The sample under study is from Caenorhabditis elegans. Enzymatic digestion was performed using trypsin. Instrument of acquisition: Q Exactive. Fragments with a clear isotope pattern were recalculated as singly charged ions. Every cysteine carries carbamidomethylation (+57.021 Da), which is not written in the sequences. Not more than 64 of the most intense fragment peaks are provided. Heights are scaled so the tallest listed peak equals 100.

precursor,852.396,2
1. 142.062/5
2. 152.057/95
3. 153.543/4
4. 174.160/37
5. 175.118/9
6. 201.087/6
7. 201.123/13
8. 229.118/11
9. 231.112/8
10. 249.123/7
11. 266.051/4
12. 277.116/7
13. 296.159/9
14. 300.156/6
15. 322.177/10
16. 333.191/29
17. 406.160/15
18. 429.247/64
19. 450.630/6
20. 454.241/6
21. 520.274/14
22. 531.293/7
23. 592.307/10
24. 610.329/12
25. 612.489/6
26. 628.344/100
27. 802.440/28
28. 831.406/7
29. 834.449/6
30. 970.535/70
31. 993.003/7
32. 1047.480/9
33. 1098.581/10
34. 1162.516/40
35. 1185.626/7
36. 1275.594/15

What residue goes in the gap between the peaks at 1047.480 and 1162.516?
With a residue mass of 115.027, aspartate (D) matches the gap of 115.036.

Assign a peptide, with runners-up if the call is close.
EVAELDTDNWENIR 0.99

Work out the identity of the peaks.
* 1162.516 = y9
* 1275.594 = y10
* 201.123 = a2
* 229.118 = b2
* 175.118 = y1
* 1047.480 = y8
* 831.406 = y6
* 531.293 = y4
* 300.156 = b3

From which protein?
Cytochrome c oxidase assembly protein COX16 homolog, mitochondrial (cox-16, A0A1N7SYS3), residues 70 to 83.

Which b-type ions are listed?
b2 and b3.

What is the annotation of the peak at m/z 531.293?
You are looking at y4 at m/z 531.293, which corresponds to the last 4 residues (ENIR), charge 1+.

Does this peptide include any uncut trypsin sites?
The peptide contains none.